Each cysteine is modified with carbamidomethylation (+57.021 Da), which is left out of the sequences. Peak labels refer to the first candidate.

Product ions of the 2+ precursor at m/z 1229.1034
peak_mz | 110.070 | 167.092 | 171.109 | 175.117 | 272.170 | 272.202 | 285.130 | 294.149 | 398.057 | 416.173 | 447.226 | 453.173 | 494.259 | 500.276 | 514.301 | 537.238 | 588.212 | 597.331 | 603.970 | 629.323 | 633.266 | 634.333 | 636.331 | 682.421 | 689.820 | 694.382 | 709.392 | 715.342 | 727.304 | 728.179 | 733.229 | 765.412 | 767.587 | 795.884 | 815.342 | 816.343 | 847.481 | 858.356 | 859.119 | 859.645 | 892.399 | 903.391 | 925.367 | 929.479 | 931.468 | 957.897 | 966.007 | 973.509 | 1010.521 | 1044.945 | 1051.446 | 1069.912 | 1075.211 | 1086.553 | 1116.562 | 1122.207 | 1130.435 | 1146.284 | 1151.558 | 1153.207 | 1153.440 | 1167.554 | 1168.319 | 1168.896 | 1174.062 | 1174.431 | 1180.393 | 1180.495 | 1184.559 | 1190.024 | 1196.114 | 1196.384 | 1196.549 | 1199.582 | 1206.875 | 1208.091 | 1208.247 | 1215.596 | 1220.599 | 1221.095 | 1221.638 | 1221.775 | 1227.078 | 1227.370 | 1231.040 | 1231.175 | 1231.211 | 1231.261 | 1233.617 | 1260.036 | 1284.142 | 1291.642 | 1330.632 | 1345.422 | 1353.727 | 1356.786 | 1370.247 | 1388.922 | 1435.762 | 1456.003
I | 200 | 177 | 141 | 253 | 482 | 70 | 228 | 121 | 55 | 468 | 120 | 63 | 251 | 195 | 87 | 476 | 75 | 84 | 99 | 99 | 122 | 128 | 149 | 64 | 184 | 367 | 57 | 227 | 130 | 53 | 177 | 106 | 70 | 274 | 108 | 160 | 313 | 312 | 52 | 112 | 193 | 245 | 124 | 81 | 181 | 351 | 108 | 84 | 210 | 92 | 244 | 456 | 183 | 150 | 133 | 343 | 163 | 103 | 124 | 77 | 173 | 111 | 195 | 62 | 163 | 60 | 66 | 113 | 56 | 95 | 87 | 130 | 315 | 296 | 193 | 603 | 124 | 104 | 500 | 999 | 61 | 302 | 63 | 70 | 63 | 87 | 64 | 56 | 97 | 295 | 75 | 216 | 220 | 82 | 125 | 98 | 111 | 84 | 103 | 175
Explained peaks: -
Top hit: none found
Observed mass: 2456.192 Da

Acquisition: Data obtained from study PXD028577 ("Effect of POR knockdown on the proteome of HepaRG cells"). Source organism: Homo sapiens. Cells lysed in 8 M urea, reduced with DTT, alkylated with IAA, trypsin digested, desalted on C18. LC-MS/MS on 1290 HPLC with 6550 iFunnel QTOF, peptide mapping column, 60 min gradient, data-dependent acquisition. Recorded for this sample: strain: HepaRG; material: differentiated HepaRG cells; genotype: vector control. Digested with trypsin. Source instrument: 6550 iFunnel Q-TOF LC/MS.